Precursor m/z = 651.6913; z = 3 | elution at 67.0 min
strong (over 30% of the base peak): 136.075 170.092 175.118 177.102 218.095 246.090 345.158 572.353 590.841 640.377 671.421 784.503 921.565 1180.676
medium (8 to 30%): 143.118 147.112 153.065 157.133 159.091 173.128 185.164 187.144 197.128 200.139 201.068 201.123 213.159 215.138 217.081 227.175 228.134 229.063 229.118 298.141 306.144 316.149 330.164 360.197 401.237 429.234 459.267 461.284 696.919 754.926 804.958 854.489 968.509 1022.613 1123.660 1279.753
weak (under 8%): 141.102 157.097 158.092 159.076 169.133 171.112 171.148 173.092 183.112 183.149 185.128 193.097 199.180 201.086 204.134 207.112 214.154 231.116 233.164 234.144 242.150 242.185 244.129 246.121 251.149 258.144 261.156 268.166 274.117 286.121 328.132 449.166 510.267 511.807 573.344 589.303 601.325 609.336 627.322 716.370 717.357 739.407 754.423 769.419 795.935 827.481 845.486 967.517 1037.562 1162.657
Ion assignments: int(VG) = 157.10, y1-NH3 = 158.09, int(GT) = 159.08, int(VT-CO) = 173.13, y1 = 175.12, int(VT-H2O) = 183.11, int(IV-CO) = 185.16, int(VT) = 201.12, int(IV) = 213.16, int(TD) = 217.08, a2 = 218.10, b2-NH3 = 229.06, int(DI) = 229.12, int(MV) = 231.12, b2 = 246.09, int(HL) = 251.15, int(VGT) = 258.14, int(VTD-H2O) = 298.14, int(VTD) = 316.15, b3-NH3 = 328.13, int(TDI) = 330.16, b3 = 345.16, y3 = 360.20, int(VTDI) = 429.23, y4 = 459.27, y8(2+) = 461.28, y9(2+) = 511.81, y5 = 572.35, y11(2+) = 590.84, y12(2+) = 640.38, y6 = 671.42, y13(2+) = 696.92, y14(2+) = 754.42, y14(2+) 13C = 754.93, y7 = 784.50, y15(2+) = 804.96, y16-H2O(2+) = 845.49, y16(2+) = 854.49, y8 = 921.57, y9 = 1022.61, y10 = 1123.66, y11-H2O = 1162.66, y11 = 1180.68, y12 = 1279.75
Rank 1: NMVTDIVGTTHLVIVNAR, very high
Bond coverage: 15 of 17 | Organism: Phaeodactylum tricornutum | Order taken from the database: N1-M2, N16-A17

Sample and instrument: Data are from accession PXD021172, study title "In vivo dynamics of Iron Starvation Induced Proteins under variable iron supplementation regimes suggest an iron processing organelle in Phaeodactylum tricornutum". Sample source (organism): Phaeodactylum tricornutum. The sample: material: cells. Protease: trypsin. Source instrument: Q Exactive Plus.